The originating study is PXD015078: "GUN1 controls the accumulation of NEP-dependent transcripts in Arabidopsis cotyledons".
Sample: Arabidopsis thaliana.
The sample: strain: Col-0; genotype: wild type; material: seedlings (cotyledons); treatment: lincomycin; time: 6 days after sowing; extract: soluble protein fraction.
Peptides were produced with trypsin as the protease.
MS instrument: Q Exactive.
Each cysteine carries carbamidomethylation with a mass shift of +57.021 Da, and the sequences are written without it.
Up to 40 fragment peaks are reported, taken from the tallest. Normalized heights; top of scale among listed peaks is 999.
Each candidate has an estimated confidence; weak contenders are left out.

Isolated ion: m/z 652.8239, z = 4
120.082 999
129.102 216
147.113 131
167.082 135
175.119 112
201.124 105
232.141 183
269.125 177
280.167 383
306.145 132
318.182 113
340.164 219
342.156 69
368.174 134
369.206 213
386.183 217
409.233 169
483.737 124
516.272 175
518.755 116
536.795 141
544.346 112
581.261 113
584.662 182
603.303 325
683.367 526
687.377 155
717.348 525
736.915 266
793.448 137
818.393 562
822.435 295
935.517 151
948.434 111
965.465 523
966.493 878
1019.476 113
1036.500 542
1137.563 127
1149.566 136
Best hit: FTHPEDKEVATGFIAFTNSFHGR
Confidence: 0.99
Modified residues: none | Calculated monoisotopic mass: 2607.2506 Da | Precursor mass error: +6.1 ppm | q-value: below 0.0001 | Precursor neutral mass: 2607.266 Da
Labelled peaks: 120.082 [imm. F], 818.393 [y7], 1036.500 [y9], 717.348 [y6], 965.465 [y8], 603.303 [y5], 386.183 [b3], 369.206 [y3], 232.141 [y2], 516.272 [y4], 368.174 [b3-H2O], 306.145 [internal-TGF], 518.755 [y9 2+], 318.182 [internal-GFI], 1019.476 [y9-NH3], 175.119 [y1], 948.434 [y8-NH3], 342.156 [internal-FHG]